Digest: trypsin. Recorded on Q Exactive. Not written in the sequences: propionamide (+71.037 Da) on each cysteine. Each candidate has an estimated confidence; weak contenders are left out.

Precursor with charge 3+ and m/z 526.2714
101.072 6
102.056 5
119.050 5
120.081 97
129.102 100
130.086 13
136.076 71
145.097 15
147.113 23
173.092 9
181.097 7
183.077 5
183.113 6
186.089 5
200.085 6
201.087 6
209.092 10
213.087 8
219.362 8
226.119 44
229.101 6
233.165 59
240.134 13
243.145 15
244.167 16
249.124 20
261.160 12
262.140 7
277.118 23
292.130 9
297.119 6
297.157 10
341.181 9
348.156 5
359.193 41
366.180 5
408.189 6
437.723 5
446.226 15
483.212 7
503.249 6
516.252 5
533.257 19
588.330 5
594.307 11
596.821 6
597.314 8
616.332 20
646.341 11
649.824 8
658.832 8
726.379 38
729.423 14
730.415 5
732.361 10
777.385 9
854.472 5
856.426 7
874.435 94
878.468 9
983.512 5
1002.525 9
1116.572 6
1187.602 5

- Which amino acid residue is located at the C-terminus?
  Lysine [K].

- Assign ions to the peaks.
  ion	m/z
y1 +K	147.113
y2 +D	262.140
y3 +P	359.193
y4 +S	446.226
y5 +S	533.257
y6 +L	646.341
y7 +M	777.385
y8 +P	874.435
y8^2	437.723
y9 +K	1002.525
y10 +N	1116.572
y11 +A	1187.602
y11^2	594.307
y12^2 +E	658.832
y13^2 +F	732.361
b2 +IF	261.160
y1-18	129.102
y1-17	130.086
y3-18	341.181
y8-18	856.426
b12-17^2	649.824
a2	233.165
int(EA-28)	173.092
int(EA-18)	183.077
int(AN)	186.089
int(EA)	201.087
int(PD)	213.087
int(PM)	229.101
int(NK)	243.145
int(FE-28)	249.124
int(FE)	277.118
int(FEA)	348.156
int(PMLSS)	516.252
immonium E	102.056
immonium F	120.081

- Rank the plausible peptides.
  IFEANKPMLSSPDK (confidence 90%)
Likely co-fragmented peptide: KTESGLLYQVEKPGAGEAPK/4 at m/z 526.28, with y2 244.167, b5 503.249, b6 616.332, y8 726.379, y9 854.472, y10 983.512